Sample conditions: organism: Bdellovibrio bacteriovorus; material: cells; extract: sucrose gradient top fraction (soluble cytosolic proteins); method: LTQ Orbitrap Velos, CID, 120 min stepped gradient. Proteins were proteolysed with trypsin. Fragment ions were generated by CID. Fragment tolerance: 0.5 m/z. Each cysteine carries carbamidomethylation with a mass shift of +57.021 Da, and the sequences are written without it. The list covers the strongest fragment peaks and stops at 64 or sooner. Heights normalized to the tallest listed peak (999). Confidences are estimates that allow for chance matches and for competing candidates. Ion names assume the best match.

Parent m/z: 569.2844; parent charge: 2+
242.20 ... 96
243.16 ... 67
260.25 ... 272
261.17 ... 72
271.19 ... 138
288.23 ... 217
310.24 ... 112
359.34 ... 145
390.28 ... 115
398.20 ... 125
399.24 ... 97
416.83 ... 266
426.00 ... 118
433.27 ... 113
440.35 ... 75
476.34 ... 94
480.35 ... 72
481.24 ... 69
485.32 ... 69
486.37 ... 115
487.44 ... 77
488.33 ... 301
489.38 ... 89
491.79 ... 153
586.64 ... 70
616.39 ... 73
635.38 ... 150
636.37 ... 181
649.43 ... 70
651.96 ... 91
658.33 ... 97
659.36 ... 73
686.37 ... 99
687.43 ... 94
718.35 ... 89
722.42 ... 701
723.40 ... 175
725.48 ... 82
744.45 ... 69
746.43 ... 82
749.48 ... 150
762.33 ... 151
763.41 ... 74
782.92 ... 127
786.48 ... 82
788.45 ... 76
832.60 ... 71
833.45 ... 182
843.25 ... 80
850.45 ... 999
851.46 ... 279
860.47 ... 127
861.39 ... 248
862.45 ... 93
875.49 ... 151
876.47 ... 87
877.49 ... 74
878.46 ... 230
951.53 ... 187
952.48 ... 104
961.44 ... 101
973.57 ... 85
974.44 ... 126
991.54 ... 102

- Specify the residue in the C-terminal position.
  The residue is lysine (K).

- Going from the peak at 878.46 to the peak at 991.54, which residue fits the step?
  Gap of 113.08 observed, consistent with residue mass 113.08 for leucine or isoleucine (L/I).

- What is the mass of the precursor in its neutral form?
  Take the m/z, subtract 1.00728, multiply what remains by 2, and you get 1136.554 Da.

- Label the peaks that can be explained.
  y7 = 850.45, y6 = 722.42, y4 = 488.33, y7 isotope = 851.46, y2 = 260.25, b7-NH3 = 861.39, b7 = 878.46, b2 = 288.23, y8 = 951.53, y7-NH3 = 833.45, y6 isotope = 723.40, b6-NH3 = 762.33, y5 = 635.38, y3 = 359.34, b7-H2O = 860.47, b8-NH3 = 974.44, b3-H2O = 398.20, y7²⁺ = 426.00, y8 isotope = 952.48, b8 = 991.54, y2-H2O = 242.20, y8²⁺ = 476.34, b7-NH3 isotope = 862.45, y4 isotope = 489.38, b8-H2O = 973.57, b6-NH3 isotope = 763.41, y7-H2O = 832.60, b4-H2O = 485.32

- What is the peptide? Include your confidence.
  * WTQSM[Oxidation]EVLK [almost certain]

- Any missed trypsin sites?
  No, none.

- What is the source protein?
  Malonyl CoA-acyl carrier protein transacylase (AZI86_14030, A0A150WJI5, Bdellovibrio bacteriovorus), residues 266 to 274; it is shared, with other genes numbering 1.

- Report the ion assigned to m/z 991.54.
  That's b8 at m/z 991.54, in other words the first 8 residues (WTQSMEVL), charge 1+.

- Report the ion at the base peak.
  Assignment for m/z 850.45: y7, i.e. the last 7 residues (QSMEVLK), charge 1+.